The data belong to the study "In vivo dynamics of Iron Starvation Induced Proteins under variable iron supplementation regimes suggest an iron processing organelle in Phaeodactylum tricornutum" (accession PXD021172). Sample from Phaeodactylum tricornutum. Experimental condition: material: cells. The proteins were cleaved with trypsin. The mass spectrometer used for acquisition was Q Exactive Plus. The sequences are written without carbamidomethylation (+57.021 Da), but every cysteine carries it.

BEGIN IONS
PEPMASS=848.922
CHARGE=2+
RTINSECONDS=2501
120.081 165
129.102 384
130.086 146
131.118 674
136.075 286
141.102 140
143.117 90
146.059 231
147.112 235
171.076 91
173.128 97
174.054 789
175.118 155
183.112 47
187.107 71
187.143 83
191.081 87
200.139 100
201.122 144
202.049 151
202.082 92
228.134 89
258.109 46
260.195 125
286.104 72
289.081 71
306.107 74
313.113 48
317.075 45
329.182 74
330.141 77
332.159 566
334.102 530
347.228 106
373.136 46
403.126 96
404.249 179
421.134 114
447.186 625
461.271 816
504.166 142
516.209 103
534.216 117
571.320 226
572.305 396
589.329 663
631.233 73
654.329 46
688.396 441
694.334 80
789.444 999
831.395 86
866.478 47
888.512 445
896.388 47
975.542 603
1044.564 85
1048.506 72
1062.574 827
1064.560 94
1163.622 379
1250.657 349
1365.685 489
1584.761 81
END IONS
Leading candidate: IW[+31.9898]DSTSSVTVQGGSLK [fairly confident, 90%]
Mods: dioxidation on W2 | Matched intensity: 73% | Cleavages seen: 14 of 15 | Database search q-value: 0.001 | Protein's organism: Phaeodactylum tricornutum | Neutral mass: 1695.829 Da | Stretches of unproven order: I1-W2
Matched peaks: y1-H2O 129.102, y1-NH3 130.086, y1 147.112, int. VT-CO 173.128, int. VT-H2O 183.112, int. SV 187.107, int. VQ-CO 200.139, int. VT 201.122, int. GGS 202.082, int. VQ 228.134, y2 260.195, int. W[+31.9898]D-CO 306.107, int. TVQ 329.182, int. QGGS 330.141, b2 332.159, int. W[+31.9898]D 334.102, y3 347.228, int. W[+31.9898]DS-H2O 403.126, y4 404.249, int. W[+31.9898]DS 421.134, b3 447.186, y5 461.271, b4-H2O 516.209, b4 534.216, y6-H2O 571.320, y6-NH3 572.305, y6 589.329, y7 688.396, y8 789.444, y9 888.512, y10 975.542, y11-H2O 1044.564, y11 1062.574, y12 1163.622, y13 1250.657, y14 1365.685